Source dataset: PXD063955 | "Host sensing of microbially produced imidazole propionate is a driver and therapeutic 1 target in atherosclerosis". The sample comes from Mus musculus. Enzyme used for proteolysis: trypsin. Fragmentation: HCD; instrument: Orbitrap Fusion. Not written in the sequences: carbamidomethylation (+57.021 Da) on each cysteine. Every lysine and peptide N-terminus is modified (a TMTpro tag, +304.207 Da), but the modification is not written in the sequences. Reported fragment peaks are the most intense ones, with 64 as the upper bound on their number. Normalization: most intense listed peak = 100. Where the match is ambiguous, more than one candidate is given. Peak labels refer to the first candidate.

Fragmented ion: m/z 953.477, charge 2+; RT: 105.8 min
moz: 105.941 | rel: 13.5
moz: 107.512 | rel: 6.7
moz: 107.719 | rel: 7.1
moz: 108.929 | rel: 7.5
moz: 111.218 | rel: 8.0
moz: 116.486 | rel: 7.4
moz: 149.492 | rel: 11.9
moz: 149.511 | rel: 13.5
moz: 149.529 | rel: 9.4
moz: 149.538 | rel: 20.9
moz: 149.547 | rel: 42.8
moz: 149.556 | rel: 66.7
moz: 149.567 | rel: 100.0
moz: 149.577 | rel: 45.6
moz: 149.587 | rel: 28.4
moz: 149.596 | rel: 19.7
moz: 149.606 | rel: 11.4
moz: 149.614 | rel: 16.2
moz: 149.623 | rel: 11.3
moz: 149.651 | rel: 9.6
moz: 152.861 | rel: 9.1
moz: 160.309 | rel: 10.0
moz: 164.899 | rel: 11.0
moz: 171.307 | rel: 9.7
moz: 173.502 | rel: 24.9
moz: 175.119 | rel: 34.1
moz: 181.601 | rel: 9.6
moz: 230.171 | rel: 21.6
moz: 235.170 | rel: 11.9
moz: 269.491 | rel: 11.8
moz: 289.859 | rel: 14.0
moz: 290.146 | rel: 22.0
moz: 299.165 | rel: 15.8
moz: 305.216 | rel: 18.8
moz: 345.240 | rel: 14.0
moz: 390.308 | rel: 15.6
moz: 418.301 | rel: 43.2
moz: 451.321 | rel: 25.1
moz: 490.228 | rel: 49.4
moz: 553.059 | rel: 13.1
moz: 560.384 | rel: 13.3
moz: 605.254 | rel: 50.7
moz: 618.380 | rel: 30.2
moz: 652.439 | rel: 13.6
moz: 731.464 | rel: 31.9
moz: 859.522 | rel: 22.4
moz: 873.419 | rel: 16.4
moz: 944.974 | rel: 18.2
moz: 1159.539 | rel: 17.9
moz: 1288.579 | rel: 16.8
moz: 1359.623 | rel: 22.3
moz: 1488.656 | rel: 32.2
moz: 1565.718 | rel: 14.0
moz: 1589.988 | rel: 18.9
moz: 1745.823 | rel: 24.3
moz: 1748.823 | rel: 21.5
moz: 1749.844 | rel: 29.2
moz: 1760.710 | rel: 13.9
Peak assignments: 605.254 -> y5, 490.228 -> y4, 418.301 -> b1, 175.119 -> y1, 1488.656 -> y13, 731.464 -> b4, 618.380 -> b3, 859.522 -> b5, 1359.623 -> y12, 290.146 -> y2, 305.216 -> intact tag, 944.974 -> precursor-NH3 2+, 1288.579 -> y11, 390.308 -> a1
Best hit: IQ[Deamidated]ALQQQADDAEDR, high
Mods: deamidation on Q2; Elemental formula: C72[13C]7H129N21[15N]2O31; Measured neutral mass: 1904.939 Da; Order not shown by the fragments: Q6-D9, A11-E12